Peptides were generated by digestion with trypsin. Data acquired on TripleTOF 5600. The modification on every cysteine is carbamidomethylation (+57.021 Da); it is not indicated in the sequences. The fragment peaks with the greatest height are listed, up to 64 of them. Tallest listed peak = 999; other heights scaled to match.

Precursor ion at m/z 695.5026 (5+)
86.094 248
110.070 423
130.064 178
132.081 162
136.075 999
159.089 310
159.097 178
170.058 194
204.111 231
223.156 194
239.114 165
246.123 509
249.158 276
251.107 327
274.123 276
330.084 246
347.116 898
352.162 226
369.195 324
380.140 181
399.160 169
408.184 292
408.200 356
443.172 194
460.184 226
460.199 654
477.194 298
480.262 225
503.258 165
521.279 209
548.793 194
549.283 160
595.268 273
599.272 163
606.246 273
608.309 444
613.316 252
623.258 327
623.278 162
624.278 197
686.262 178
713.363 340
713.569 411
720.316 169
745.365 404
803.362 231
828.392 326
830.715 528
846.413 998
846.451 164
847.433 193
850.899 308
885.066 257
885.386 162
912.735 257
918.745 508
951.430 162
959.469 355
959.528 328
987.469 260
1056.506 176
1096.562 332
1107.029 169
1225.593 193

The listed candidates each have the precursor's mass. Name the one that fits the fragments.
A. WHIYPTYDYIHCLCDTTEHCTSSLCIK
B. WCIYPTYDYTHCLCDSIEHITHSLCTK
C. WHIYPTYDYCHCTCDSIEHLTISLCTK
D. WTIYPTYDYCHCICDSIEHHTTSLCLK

B fits best.

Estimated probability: 99%
Annotation:
- imm. L/I, 86.09
- imm. H, 110.07
- imm. Y, 136.08
- imm. W, 159.09
- int(TH), 239.11
- int(CI), 274.12
- b2+, 347.12
- y3+, 408.18
- b3+, 460.20
- y4-H2O+, 503.26
- y4+, 521.28
- a4+, 595.27
- y5+, 608.31
- b4+, 623.26
- y12++, 713.36
- b5+, 720.32
- y6+, 745.37
- b6-H2O+, 803.36
- y7-H2O+, 828.39
- y20+++, 830.72
- y7+, 846.41
- y14++, 850.90
- y21+++, 885.07
- y22+++, 918.75
- y9+, 1096.56
- y10+, 1225.59